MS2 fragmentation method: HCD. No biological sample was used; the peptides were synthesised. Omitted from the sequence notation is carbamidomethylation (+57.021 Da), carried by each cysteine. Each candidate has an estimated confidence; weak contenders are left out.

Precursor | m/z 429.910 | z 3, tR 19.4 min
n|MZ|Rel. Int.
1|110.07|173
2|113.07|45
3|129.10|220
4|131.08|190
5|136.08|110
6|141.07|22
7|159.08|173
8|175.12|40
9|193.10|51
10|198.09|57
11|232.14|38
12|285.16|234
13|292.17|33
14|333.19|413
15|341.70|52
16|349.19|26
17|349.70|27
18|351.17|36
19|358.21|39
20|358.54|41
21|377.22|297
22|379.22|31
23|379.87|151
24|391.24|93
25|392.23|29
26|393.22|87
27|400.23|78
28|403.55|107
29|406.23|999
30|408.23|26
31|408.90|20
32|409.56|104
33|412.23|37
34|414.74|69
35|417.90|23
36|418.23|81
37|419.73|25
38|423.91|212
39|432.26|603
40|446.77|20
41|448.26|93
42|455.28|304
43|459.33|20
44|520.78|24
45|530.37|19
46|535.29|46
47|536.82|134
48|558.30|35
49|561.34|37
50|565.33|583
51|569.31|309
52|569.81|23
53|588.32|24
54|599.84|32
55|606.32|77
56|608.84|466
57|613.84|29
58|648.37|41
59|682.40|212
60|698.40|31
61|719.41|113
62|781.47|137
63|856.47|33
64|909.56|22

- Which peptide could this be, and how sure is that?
  ASGYKVIHVTGR
Match probability: 0.99

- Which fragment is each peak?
  406.23 is y11+++, 432.26 is y4, 565.33 is y10++, 608.84 is y11++, 333.19 is y3, 569.31 is y5, 455.28 is y8++, 377.22 is y10+++, 285.16 is y5++, 423.91 is precursor-H2O+++, 682.40 is y6, 131.08 is a2, 159.08 is b2, 110.07 is H immonium, 781.47 is y7, 536.82 is y9++, 719.41 is b7, 136.08 is Y immonium, 391.24 is y7++, 448.26 is int GYKV, 606.32 is b6, 198.09 is b3-H2O, 341.70 is y6++, 175.12 is y1, 358.21 is y9+++, 232.14 is y2, 856.47 is b8, 292.17 is int YK, 599.84 is y11-H2O++, 349.19 is int GYK, 419.73 is b8-H2O++, 588.32 is b6-H2O, 909.56 is y8, 141.07 is b2-H2O, 446.77 is y8-NH3++